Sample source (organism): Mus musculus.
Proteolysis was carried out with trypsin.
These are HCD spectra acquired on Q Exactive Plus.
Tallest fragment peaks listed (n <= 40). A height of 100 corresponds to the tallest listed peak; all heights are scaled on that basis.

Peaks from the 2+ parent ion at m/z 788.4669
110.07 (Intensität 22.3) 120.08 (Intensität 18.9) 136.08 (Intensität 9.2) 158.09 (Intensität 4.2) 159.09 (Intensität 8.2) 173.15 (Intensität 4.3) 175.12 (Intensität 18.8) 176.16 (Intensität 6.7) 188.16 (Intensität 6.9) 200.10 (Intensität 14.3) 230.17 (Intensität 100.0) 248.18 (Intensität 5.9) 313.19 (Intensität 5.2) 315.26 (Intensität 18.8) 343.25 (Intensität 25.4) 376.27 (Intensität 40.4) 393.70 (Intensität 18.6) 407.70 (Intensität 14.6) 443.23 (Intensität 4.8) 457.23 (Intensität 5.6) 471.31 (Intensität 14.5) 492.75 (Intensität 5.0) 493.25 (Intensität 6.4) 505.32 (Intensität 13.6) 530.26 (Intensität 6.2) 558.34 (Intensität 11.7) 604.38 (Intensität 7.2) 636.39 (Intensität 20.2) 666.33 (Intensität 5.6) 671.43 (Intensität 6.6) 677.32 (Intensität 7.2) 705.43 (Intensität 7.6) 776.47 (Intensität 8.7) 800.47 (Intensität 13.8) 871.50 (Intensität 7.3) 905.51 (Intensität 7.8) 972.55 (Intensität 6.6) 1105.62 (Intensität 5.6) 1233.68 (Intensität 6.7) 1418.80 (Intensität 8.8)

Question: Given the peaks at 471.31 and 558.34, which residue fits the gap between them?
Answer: With a residue mass of 87.03, serine (S) matches the gap of 87.03.

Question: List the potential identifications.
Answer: [+229.1629]-IQSLEATVEK[+229.1629]
Estimated probability: 99%

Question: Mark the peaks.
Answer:
ion	m/z
whole tag	230.17
y1	376.27
b1	343.25
a1	315.26
b2	471.31
b5	800.47
y2	505.32
b3	558.34
y5	776.47
y6	905.51
y4	705.43
b6	871.50
y3	604.38
y9	1233.68
b7	972.55
b4	671.43
y8	1105.62

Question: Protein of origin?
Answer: TBC1 domain family member 1 (Tbc1d1, Q60949), residues 1195 to 1204.

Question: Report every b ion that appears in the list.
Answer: b1, b2, b3, b4, b5, b6 and b7.